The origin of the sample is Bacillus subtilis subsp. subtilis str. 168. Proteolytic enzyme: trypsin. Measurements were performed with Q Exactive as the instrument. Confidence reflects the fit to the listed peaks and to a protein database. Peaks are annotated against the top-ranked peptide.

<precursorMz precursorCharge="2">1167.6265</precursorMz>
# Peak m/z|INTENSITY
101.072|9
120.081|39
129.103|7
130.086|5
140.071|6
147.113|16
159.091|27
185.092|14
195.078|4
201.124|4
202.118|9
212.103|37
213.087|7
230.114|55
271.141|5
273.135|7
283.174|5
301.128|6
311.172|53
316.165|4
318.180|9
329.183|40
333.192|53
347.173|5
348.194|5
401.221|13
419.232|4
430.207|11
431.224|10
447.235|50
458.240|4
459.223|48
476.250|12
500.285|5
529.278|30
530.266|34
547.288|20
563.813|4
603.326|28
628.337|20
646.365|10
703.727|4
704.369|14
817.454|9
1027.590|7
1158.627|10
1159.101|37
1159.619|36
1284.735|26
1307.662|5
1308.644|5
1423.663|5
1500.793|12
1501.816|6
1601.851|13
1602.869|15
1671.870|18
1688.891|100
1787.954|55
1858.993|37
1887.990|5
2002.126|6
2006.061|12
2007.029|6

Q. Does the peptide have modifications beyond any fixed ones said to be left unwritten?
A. Nope.

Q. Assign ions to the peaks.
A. 147.11 is y1 +K; 333.19 is y2 +W; 447.24 is y3 +N; 603.33 is y5 +GV; 704.37 is y6 +T; 817.45 is y7 +L; 1027.59 is y9 +PI; 1284.74 is y11 +TR; 1500.79 is y13 +SE; 1601.85 is y14 +T; 1688.89 is y15 +S; 1787.95 is y16 +V; 1858.99 is y17 +A; 2006.06 is y18 +F; 230.11 is b2 +QT; 329.18 is b3 +V; 476.25 is b4 +F; 547.29 is b5 +A; 646.37 is b6 +V; 1307.66 is b12; 1887.99 is b18; 129.10 is y1-H2O; 130.09 is y1-NH3; 316.17 is y2-NH3; 430.21 is y3-NH3; 1671.87 is y15-NH3; 212.10 is b2-H2O; 213.09 is b2-NH3; 311.17 is b3-H2O; 458.24 is b4-H2O; 459.22 is b4-NH3; 529.28 is b5-H2O; 530.27 is b5-NH3; 628.34 is b6-H2O; 101.07 is a1; 202.12 is a2; 1158.63 is precursor-H2O(2+); 1159.10 is precursor-NH3(2+); 201.12 is TV internal; 271.14 is GVN internal; 273.14 is NW-CO internal; 301.13 is NW internal; 318.18 is VFA internal; 120.08 is imm F; 159.09 is imm W

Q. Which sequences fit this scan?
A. QTVFAVSTSETRPILTGVNWK
Conf.: secure

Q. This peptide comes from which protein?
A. Beta sliding clamp (dnaN, P05649), residues 148 to 168.

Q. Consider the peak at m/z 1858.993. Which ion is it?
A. It is y17 at m/z 1858.993: the last 17 residues (AVSTSETRPILTGVNWK), charge 1+.

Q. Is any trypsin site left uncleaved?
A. It has none.

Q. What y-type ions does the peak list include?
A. y1, y2, y3, y5, y6, y7, y9, y11, y13, y14, y15, y16, y17 and y18.